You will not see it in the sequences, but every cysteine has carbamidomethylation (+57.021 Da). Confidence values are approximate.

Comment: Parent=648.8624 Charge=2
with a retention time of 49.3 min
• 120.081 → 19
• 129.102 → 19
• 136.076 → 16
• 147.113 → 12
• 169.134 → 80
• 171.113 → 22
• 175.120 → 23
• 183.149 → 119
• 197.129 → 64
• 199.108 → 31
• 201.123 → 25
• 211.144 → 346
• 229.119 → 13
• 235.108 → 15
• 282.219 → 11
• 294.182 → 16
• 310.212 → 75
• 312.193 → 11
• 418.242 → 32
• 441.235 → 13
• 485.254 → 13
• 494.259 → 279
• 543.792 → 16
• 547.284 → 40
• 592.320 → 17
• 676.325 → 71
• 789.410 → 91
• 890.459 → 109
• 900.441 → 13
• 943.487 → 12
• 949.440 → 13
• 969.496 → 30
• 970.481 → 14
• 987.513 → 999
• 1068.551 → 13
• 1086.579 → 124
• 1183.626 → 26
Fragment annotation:
- y1 +R, 175.12
- y4 +TAA, 418.24
- y5 +E, 547.28
- y6 +E, 676.33
- y7 +L, 789.41
- y8 +T, 890.46
- y9 +P, 987.51
- y9^2, 494.26
- y10 +V, 1086.58
- y10^2, 543.79
- y11 +P, 1183.63
- y11^2, 592.32
- b2 +LP, 211.14
- b3 +V, 310.21
- y9-H2O, 969.50
- y9-NH3, 970.48
- y9-H2O^2, 485.25
- a2, 183.15
- a3, 282.22
- PV-CO internal, 169.13
- PT-CO internal, 171.11
- PV internal, 197.13
- PT internal, 199.11
- PVP internal, 294.18
- PTL internal, 312.19
- PTLE internal, 441.24
Best hit: LPVPTLEETAAR
Certainty: 99%
Not ruled out: none found
Modifications: none
Chemical formula: C57H97N15O19
Theoretical neutral mass: 1295.7085 Da
Intensity explained: 94%
Source protein: Carnitine O-acetyltransferase, mitochondrial (SMACR_01845, A0A8S9A5W8)
Species: Sordaria macrospora
Measured neutral mass: 1295.710 Da
Order not fixed by the main ion series: T9-A11

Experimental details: The origin of the sample is Sordaria macrospora. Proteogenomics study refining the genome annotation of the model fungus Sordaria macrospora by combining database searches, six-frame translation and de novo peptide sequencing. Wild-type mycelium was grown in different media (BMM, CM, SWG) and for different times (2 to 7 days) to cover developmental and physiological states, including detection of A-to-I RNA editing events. Experimental condition: strain: R19027 (wild type); genotype: wild type; genome: PRJNA391581; material: mycelium; time: 7 days; medium: BMM liquid medium; method: trypsin digestion, pH 8. enzyme=trypsin.